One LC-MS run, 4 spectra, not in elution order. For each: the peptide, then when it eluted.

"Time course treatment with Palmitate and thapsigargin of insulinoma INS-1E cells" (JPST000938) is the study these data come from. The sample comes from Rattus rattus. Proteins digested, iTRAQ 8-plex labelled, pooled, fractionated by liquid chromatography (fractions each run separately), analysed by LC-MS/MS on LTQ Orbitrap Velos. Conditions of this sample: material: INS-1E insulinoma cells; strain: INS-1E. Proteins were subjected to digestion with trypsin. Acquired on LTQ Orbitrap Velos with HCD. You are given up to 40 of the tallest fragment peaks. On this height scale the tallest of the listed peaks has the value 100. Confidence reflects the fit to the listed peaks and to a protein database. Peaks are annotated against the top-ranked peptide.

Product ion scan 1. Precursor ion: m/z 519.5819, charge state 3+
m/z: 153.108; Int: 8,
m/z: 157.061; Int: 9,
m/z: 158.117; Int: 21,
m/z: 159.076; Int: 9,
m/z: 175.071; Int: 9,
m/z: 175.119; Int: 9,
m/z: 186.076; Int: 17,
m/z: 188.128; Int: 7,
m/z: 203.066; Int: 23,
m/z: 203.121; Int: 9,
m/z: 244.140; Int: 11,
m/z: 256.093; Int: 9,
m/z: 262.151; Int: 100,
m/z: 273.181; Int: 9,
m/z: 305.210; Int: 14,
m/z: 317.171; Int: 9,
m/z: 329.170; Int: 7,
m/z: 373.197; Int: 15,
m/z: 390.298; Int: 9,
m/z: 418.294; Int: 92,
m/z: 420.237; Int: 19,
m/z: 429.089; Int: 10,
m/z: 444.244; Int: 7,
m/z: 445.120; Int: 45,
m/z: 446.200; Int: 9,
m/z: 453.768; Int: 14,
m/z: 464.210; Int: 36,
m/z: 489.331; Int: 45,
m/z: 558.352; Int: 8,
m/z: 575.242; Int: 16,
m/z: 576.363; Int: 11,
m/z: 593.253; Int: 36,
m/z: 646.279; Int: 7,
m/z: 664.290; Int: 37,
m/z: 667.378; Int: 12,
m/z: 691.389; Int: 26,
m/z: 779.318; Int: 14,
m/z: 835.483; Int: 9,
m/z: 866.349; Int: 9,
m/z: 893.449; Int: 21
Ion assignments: 175.119 = y1 +R, 262.151 = y2 +S, 464.210 = y4 +SD, 593.253 = y5 +E, 664.290 = y6 +A, 779.318 = y7 +D, 866.349 = y8 +S, 418.294 = b1 +[iTRAQ8plex]-L, 489.331 = b2 +A, 576.363 = b3 +S, 691.389 = b4 +D, 893.449 = b6 +SD, 244.140 = y2-H2O, 446.200 = y4-H2O, 575.242 = y5-H2O, 646.279 = y6-H2O, 558.352 = b3-H2O, 390.298 = a1, 159.076 = int(AS), 175.071 = int(SD-CO), 203.066 = int(SD), 305.210 = whole tag
Best hit: [iTRAQ8plex]-LASDSDAESDSR 99%
tR = 27.7 min

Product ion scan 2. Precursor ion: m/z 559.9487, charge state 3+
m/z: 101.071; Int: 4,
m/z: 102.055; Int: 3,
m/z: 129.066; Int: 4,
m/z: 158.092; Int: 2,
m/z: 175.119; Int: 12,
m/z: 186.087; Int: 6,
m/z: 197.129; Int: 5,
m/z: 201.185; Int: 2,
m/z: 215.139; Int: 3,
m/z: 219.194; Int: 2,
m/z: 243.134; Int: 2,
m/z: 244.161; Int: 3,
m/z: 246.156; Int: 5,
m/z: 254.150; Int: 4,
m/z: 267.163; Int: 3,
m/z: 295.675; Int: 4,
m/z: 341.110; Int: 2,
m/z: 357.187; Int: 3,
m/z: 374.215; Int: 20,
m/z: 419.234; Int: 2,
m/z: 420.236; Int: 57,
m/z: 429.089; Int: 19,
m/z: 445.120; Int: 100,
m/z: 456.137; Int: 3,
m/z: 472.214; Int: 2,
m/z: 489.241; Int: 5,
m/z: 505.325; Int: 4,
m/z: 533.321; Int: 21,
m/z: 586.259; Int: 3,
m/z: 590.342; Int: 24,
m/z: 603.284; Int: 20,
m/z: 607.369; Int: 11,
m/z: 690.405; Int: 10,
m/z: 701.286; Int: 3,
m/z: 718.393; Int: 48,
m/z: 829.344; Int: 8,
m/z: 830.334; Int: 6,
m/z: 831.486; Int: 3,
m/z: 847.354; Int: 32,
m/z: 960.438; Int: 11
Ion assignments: 175.119 = y1 +R, 246.156 = y2 +A, 374.215 = y3 +Q, 489.241 = y4 +D, 603.284 = y5 +N, 847.354 = y7 +ED, 960.438 = y8 +I, 420.236 = b1 +[iTRAQ8plex]-D, 533.321 = b2 +L, 590.342 = b3 +G, 831.486 = b5 +QI, 158.092 = y1-NH3, 357.187 = y3-NH3, 472.214 = y4-NH3, 586.259 = y5-NH3, 701.286 = y6-NH3, 829.344 = y7-H2O, 830.334 = y7-NH3, 505.325 = a2, 186.087 = int(GQ), 215.139 = int(IE-CO), 243.134 = int(IE), 101.071 = Imm-Q, 102.055 = Imm-E
Best hit: [iTRAQ8plex]-DLGQIEDNDQAR 99%
tR = 46.7 min

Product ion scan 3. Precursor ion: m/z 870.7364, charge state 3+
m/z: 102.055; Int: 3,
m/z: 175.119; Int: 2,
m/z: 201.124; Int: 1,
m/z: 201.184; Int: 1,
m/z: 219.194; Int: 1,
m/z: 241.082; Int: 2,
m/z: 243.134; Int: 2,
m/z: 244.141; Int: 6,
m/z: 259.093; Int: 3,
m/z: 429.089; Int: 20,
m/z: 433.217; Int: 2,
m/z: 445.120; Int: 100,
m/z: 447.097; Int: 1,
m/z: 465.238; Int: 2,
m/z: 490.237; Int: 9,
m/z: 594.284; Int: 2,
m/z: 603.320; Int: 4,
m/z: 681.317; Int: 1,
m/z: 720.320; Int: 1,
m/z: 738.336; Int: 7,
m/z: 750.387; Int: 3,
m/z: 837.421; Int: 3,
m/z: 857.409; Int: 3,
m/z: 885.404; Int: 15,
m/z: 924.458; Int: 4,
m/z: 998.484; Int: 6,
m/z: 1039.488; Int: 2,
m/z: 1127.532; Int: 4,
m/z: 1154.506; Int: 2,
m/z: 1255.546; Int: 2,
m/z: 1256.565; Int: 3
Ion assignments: 175.119 = y1 +R, 433.217 = y5, 490.237 = y6 +G, 603.320 = y7 +L, 750.387 = y8 +F, 837.421 = y9 +S, 924.458 = y10 +S, 1039.488 = y11 +D, 1154.506 = y12 +D, 1255.546 = y13 +T, 465.238 = b1 +[iTRAQ8plex]-C[Carbamidomethyl], 594.284 = b2 +E, 681.317 = b3 +S, 738.336 = b4 +G, 885.404 = b5 +F, 998.484 = b6 +I, 1127.532 = b7 +E, 1256.565 = b8 +E, 244.141 = y2-H2O, 720.320 = b4-H2O, 857.409 = a5, 102.055 = Imm-E
Best hit: [iTRAQ8plex]-C[Carbamidomethyl]ESGFIEEVTDDSSFLGGGGSR 99%
tR = 78.7 min

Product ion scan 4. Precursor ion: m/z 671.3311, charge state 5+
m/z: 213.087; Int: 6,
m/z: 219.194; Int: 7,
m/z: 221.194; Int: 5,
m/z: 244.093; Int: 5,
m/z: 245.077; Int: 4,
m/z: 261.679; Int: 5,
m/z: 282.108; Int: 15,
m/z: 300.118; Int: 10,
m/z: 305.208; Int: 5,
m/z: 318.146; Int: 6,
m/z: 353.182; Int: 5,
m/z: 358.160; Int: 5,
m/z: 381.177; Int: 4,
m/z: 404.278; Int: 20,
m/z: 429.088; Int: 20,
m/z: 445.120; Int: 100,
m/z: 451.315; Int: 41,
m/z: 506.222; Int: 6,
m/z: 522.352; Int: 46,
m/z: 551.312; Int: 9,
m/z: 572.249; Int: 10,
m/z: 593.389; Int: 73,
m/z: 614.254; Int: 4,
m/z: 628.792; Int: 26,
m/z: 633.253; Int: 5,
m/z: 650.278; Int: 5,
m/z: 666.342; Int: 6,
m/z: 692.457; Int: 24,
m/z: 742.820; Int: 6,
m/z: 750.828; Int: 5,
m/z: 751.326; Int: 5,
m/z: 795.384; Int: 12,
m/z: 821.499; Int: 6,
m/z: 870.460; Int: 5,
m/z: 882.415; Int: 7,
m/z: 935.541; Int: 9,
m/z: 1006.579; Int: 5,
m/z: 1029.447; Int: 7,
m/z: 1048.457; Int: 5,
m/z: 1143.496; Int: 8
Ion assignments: 451.315 = y1 +K[iTRAQ8plex], 522.352 = y2 +A, 261.679 = y2^2, 593.389 = y3 +A, 692.457 = y4 +V, 821.499 = y5 +E, 935.541 = y6 +N, 1006.579 = y7 +A, 870.460 = y14^2, 404.278 = b1 +[iTRAQ8plex]-V, 551.312 = b2 +M[Oxidation], 666.342 = b3 +D, 795.384 = b4 +E, 882.415 = b5 +S, 1029.447 = b6 +M[Oxidation], 1143.496 = b7 +N, 213.087 = int(PD), 244.093 = int(NE), 245.077 = int(DE), 282.108 = int(PDS-H2O), 300.118 = int(PDS), 358.160 = int(LED), 305.208 = whole tag
Best hit: [iTRAQ8plex]-VM[Oxidation]DESM[Oxidation]NLEDIPDSVSTFANEVAAK[iTRAQ8plex] 99%
tR = 81.8 min